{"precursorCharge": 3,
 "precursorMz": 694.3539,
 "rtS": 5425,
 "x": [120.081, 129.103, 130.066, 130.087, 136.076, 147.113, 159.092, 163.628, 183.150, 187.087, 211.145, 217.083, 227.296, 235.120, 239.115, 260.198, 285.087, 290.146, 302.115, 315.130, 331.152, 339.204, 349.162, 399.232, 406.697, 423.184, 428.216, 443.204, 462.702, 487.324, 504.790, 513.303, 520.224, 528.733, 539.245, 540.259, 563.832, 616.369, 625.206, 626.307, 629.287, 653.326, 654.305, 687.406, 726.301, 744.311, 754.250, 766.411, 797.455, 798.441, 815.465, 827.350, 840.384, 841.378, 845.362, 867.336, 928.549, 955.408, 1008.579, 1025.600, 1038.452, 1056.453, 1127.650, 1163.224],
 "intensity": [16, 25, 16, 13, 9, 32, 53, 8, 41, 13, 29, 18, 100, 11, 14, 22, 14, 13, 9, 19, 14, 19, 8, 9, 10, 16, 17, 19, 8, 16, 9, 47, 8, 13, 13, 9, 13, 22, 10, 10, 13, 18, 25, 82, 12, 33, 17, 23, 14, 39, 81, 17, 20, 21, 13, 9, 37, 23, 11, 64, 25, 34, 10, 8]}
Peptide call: NPHTGFWDTPLQAENILK [99%]
Modifications: none
Molecular formula: C95H141N25O28
Monoisotopic mass: 2080.0378 Da
Intensity explained: 71%
Bond coverage: 12 of 17
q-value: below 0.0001
Precursor neutral mass: 2080.040 Da
Stretches of unproven order: N1-H3, T4-F6, N15-I16
Fragment ions:
m/z 147.113: y1
m/z 260.198: y2
m/z 487.324: y4
m/z 616.369: y5
m/z 687.406: y6
m/z 815.465: y7
m/z 928.549: y8
m/z 1025.600: y9
m/z 513.303: y9^2+
m/z 563.832: y10^2+
m/z 349.162: b3
m/z 654.305: b6
m/z 840.384: b7
m/z 955.408: b8
m/z 1056.453: b9
m/z 528.733: b9^2+
m/z 129.103: y1-H2O
m/z 130.087: y1-NH3
m/z 797.455: y7-H2O
m/z 798.441: y7-NH3
m/z 399.232: y7-H2O^2+
m/z 1008.579: y9-NH3
m/z 504.790: y9-NH3^2+
m/z 331.152: b3-H2O
m/z 1038.452: b9-H2O
m/z 520.224: b9-NH3^2+
m/z 626.307: a6
m/z 183.150: internal PL-CO
m/z 211.145: internal PL
m/z 217.083: internal DT
m/z 235.120: internal PH
m/z 239.115: internal HT
m/z 302.115: internal WD
m/z 315.130: internal AEN
m/z 339.204: internal PLQ
m/z 428.216: internal AENI
m/z 443.204: internal HTGF
m/z 540.259: internal PHTGF
m/z 653.326: internal PLQAEN
m/z 120.081: immonium F
m/z 159.092: immonium W

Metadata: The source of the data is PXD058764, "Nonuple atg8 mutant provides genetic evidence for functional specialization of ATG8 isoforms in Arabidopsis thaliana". Sample source (organism): Arabidopsis thaliana. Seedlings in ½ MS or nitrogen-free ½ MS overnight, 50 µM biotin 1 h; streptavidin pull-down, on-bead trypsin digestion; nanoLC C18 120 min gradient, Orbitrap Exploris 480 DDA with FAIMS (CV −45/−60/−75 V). The sample: strain: Col-0; material: seedlings, 7-day-old; extract: streptavidin pull-down of biotinylated proteins, on-bead trypsin digest. The proteins underwent trypsin digestion. Mass spectrometer: Orbitrap Exploris 480. Fragmentation method: HCD.